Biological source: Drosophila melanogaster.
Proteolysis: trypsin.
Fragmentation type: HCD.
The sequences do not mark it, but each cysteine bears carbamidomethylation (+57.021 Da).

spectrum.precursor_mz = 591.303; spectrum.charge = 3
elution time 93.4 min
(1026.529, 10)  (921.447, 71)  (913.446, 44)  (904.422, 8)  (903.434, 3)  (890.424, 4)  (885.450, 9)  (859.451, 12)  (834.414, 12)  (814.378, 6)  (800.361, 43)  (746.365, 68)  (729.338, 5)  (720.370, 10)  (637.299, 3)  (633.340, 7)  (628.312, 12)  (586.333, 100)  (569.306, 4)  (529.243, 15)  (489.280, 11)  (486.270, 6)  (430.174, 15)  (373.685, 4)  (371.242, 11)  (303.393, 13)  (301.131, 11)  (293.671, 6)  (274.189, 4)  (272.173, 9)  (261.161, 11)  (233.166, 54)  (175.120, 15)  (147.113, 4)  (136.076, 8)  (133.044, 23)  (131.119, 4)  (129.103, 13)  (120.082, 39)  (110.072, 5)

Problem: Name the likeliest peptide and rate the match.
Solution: YHEVVGDIICPSQVR, 0.99

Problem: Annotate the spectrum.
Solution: y1 = 175.120, y2 = 274.189, y4 = 489.280, y5 = 586.333, y5^2+ = 293.671, y6 = 746.365, y6^2+ = 373.685, y7 = 859.451, b2 = 301.131, b3 = 430.174, b4 = 529.243, b5 = 628.312, b7 = 800.361, b8 = 913.446, b9 = 1026.529, y5-NH3 = 569.306, y6-NH3 = 729.338, a8 = 885.450, Imm-H = 110.072, Imm-C(cam) = 133.044, Imm-Y = 136.076

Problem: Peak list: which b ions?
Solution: b2, b3, b4, b5, b7, b8 and b9.

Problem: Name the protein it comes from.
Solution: Malic enzyme (Men-b, E1JIZ4), residues 38 to 52.

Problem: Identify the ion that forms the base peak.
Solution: The peak at m/z 586.333 is the ion y5, which here means the last 5 residues (PSQVR), charge 1+.